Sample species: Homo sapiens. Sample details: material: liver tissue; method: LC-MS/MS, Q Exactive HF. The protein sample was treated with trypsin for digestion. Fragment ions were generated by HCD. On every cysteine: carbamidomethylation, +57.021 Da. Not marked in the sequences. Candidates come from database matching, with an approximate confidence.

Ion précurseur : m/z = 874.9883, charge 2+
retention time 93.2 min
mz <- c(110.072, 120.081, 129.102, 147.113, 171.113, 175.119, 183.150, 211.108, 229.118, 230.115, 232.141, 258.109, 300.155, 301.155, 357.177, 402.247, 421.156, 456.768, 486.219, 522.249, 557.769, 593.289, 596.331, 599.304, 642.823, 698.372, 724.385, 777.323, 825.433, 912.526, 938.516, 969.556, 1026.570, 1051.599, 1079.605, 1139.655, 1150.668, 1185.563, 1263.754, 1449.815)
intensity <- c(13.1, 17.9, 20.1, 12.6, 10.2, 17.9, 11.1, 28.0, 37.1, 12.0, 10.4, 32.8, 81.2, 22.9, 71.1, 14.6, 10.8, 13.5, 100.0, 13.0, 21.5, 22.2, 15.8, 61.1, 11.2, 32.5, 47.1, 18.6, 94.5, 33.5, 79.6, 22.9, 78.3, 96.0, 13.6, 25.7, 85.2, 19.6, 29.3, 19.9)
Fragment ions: {"y1 +R": 175.119, "y2 +G": 232.141, "y4 +GI": 402.247, "y6 +GH": 596.331, "y8 +GA": 724.385, "y9 +T": 825.433, "y10 +I": 938.516, "y11 +L": 1051.599, "y12 +V": 1150.668, "y13 +I": 1263.754, "y15 +GE": 1449.815, "b2 +(ac)-SV": 229.118, "b3 +A": 300.155, "b4 +G": 357.177, "b5 +E": 486.219, "b6 +I": 599.304, "b7 +V": 698.372, "b2-H2O": 211.108, "internal VA": 171.113, "internal TGA": 230.115, "internal AGE": 258.109, "imm(H)": 110.072}
Best candidate: (ac)-SVAGEIVLITGAGHGIGR - firm, 99%
PTMs: acetylation on the N-terminus; Precursor error: +2.3 ppm; Explained intensity: 72%; Species: Homo sapiens; Precursor neutral mass: 1747.962 Da; Order taken from the database: S1-V2, G11-A12, G13-H14, G15-I16